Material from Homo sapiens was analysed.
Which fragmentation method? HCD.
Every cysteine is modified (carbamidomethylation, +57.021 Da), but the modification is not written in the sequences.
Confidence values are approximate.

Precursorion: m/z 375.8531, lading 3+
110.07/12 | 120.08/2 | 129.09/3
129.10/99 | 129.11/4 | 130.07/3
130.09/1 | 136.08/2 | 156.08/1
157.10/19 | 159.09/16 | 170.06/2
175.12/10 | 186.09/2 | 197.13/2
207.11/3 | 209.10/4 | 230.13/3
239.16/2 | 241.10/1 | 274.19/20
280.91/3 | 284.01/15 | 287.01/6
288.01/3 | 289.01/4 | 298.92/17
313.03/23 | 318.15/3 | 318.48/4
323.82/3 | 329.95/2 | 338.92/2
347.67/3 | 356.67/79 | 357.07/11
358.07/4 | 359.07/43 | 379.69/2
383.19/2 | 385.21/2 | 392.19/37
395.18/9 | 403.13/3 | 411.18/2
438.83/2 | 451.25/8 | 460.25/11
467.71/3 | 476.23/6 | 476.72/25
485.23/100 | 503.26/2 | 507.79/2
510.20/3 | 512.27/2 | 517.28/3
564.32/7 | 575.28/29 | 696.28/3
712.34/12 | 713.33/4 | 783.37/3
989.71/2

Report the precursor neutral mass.
The expression (m/z − 1.00728) × 3 evaluates to 1124.537 Da.

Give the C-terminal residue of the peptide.
Arginine, R.

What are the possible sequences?
GVWAHN[Deamidated]GEVR
Match probability: 99%
Other candidates: -

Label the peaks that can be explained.
Imm-H 110.07, a2 129.10, Imm-R 129.11, b2 157.10, Imm-W 159.09, y1 175.12, int. AH 209.10, y2 274.19, y8 3+ 323.82, y6-H2O 2+ 347.67, y6 2+ 356.67, y7-H2O 2+ 383.19, y7 2+ 392.19, int. WAH 395.18, y4 460.25, b9-NH3 2+ 467.71, b9 2+ 476.23, y8-NH3 2+ 476.72, y8 2+ 485.23, y5 575.28, y6 712.34, y7 783.37